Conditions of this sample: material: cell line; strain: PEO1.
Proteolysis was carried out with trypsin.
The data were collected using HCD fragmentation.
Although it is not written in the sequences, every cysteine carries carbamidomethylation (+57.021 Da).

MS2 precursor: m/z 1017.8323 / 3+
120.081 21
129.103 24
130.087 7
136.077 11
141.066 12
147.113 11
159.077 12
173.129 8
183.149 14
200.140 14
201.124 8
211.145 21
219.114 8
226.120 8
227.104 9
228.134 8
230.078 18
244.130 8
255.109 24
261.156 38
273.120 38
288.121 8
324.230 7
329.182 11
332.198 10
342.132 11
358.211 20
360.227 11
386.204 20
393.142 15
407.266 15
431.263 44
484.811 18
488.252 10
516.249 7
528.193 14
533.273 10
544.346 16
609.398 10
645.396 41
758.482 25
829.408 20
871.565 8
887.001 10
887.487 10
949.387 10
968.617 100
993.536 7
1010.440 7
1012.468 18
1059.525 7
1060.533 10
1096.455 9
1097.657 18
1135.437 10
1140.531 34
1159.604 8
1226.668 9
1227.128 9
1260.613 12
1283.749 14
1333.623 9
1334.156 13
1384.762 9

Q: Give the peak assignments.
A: 147.113 [y1] | 261.156 [y2] | 360.227 [y3] | 431.263 [y4] | 544.346 [y5] | 645.396 [y6] | 758.482 [y7] | 871.565 [y8] | 968.617 [y9] | 484.811 [y9++] | 1097.657 [y10] | 1384.762 [y13] | 159.077 [b2] | 273.120 [b3] | 386.204 [b4] | 533.273 [b5] | 1012.468 [b8] | 1140.531 [b9] | 129.103 [y1-H2O] | 130.087 [y1-NH3] | 244.130 [y2-NH3] | 141.066 [b2-H2O] | 255.109 [b3-H2O] | 516.249 [b5-NH3] | 358.211 [a4] | 183.149 [internal-PL-CO] | 200.140 [internal-NL-CO] | 211.145 [internal-PL] | 226.120 [internal-QP] | 227.104 [internal-PE] | 228.134 [internal-NL] | 288.121 [internal-ADT] | 324.230 [internal-PLL] | 329.182 [internal-TNL] | 342.132 [internal-PED] | 528.193 [internal-PEDAD] | 609.398 [internal-PLLTIA] | 120.081 [imm. F] | 136.077 [imm. Y]

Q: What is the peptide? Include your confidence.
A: GTNLFCYRQPEDADTGEEPLLTIAVNK - confident, 99%

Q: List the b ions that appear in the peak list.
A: b2, b3, b4, b5, b8 and b9.